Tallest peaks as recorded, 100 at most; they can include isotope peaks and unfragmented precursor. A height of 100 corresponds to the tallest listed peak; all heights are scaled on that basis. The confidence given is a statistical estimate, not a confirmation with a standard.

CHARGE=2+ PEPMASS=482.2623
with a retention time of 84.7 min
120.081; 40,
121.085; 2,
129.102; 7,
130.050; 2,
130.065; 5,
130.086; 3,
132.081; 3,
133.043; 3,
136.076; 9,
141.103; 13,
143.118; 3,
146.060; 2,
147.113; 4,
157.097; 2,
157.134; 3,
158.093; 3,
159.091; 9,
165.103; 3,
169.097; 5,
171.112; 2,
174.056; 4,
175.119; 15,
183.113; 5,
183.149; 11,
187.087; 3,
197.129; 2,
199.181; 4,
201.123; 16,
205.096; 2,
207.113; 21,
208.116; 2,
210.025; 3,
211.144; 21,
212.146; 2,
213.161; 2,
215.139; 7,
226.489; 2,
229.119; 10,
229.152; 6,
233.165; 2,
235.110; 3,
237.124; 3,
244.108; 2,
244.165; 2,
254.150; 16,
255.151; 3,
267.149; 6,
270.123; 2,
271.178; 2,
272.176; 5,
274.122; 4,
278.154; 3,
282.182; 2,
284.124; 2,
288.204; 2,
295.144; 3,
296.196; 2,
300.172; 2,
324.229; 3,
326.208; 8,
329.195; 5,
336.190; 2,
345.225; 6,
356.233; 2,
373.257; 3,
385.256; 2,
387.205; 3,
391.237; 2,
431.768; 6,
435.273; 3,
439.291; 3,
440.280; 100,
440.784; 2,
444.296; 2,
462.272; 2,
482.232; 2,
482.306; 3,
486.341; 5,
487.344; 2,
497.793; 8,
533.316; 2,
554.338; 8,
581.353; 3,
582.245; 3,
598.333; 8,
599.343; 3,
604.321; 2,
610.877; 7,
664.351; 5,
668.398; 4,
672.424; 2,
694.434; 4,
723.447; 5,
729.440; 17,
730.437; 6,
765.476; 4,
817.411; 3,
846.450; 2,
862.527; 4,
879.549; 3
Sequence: LWMAALMK
Conf.: 90%
Alternatives: nothing close
PTMs: none
Molecular formula: C45H74N10O9S2
Share of listed intensity explained: 8%
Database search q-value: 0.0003
Measured neutral mass: 962.510 Da
Assignments: 159.091 is imm. W, 129.102 is y1-H2O, 272.176 is a2, 664.351 is y6, 147.113 is y1, 817.411 is b7, 278.154 is y2, 130.086 is y1-NH3, 391.237 is y3, 300.172 is b2, 533.316 is y5, 462.272 is y4

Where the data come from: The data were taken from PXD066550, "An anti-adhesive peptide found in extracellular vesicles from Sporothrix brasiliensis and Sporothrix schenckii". Sample: Sporothrix sp. Protein cleavage by trypsin. The mass spectrometer used was Orbitrap Exploris 480, with HCD as the fragmentation method.